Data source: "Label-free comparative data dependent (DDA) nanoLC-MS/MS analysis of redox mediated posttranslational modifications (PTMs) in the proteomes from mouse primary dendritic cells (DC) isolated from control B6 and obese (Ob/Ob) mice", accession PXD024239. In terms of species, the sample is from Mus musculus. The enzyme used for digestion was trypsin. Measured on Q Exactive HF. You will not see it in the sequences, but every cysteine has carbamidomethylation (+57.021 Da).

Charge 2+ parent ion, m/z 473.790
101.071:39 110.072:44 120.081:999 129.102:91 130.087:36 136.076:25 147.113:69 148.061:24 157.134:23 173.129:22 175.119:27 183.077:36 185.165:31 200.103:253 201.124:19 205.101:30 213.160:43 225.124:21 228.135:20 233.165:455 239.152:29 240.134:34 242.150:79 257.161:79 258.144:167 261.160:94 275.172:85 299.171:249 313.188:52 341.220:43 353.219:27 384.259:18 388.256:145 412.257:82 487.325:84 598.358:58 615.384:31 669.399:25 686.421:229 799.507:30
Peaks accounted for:
  101.071 Imm-Q
  120.081 Imm-F
  129.102 y1-H2O
  130.087 y1-NH3
  147.113 y1
  185.165 internal VL-CO
  200.103 internal AQ
  213.160 internal VL
  228.135 internal QV
  233.165 a2
  242.150 internal LQ
  257.161 y2-H2O
  258.144 y2-NH3
  261.160 b2
  275.172 y2
  299.171 internal AQV
  313.188 internal LAQ
  341.220 internal QVL
  388.256 y3
  412.257 internal LAQV
  487.325 y4
  598.358 y5-NH3
  615.384 y5
  669.399 y6-NH3
  686.421 y6
  799.507 y7
Likeliest peptide: FLAQVLQK, firm, 99%
PTMs: none
Molecular formula: C45H75N11O11
Explained intensity: 90%
Bond coverage: 7 of 7
Protein: Leukotriene A-4 hydrolase (Lta4h, P24527)
Protein positions: 503-510
Protein's organism: Mus musculus
Measured neutral mass: 945.565 Da
Order taken from the database: none